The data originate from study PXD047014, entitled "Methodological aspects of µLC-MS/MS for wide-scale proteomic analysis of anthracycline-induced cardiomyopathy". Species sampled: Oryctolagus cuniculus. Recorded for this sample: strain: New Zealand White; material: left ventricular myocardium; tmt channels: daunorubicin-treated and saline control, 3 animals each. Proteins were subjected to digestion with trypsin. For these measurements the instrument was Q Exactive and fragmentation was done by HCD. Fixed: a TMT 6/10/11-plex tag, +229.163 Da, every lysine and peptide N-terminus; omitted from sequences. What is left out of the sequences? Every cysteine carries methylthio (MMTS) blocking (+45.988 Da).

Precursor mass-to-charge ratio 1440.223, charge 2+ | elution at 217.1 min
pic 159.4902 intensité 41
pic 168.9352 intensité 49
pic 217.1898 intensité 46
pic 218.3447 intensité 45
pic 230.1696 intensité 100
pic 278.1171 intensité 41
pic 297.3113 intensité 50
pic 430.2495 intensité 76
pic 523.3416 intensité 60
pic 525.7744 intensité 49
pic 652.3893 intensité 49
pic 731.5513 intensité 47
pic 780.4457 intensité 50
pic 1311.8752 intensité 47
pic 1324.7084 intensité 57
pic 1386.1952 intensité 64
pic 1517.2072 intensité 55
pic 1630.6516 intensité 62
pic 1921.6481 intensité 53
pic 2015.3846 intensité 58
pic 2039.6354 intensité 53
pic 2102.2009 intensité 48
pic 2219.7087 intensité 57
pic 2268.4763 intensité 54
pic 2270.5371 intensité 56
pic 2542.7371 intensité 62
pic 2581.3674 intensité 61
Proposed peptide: AEGANSNVFSM[Oxidation]FEQTQIQEFK (60%)
Neutral mass: 2878.431 Da
Annotation: 523.3416 -> y2+ | 652.3893 -> y3+ | 780.4457 -> y4+ | 430.2495 -> b2+ | 230.1696 -> cleaved tag